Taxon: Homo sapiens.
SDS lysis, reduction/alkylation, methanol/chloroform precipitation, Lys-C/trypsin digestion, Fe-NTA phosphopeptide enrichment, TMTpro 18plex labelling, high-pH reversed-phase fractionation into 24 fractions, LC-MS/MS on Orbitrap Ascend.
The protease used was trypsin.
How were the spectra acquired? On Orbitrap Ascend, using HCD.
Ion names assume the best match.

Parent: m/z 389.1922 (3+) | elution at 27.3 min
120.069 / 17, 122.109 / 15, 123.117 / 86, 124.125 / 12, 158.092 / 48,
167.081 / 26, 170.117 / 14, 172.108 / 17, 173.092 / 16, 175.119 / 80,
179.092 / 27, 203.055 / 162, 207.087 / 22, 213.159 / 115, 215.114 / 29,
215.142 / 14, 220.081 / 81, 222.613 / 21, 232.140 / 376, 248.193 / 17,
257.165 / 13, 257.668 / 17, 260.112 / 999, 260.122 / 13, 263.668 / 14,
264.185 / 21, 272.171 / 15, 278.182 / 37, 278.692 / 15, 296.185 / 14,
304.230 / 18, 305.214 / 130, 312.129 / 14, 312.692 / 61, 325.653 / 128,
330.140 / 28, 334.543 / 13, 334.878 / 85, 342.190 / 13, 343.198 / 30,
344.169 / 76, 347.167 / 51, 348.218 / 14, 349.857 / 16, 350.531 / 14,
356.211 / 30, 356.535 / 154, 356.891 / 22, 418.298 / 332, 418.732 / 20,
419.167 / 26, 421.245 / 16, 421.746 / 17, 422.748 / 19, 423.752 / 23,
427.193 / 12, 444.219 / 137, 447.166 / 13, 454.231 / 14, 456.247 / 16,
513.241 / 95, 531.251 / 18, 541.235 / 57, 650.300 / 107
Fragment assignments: 175.119 -> y1 +R | 232.140 -> y2 +G | 347.167 -> y3 +D | 444.219 -> y4 +P | 222.613 -> y4(2+) | 418.298 -> b1 +[TMTpro]-L | 278.182 -> b2(2+) +H | 158.092 -> y1-NH3 | 215.114 -> y2-NH3 | 330.140 -> y3-NH3 | 427.193 -> y4-NH3 | 513.241 -> y5-H3PO4 | 650.300 -> y6-H3PO4 | 325.653 -> y6-H3PO4(2+) | 312.692 -> b3-H3PO4(2+) | 418.732 -> b5-H3PO4(2+) | 356.535 -> prec-H3PO4(3+) | 305.214 -> tag ion
Shortlist:
- [TMTpro]-LHS[Phospho]PDGR (0.90)
Modifications: a TMTpro tag on the N-terminus and phosphorylation on S3
Molecular formula: C40[13C]7H78N13[15N]2O17P
Monoisotopic mass: 1164.5613 Da
Error: -5.6 ppm
Explained intensity: 44%
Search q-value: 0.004
From protein: Zinc finger protein 335 (ZNF335, Q9H4Z2)
Location: 1125-1131
Observed mass: 1164.555 Da
Order not shown by the fragments: none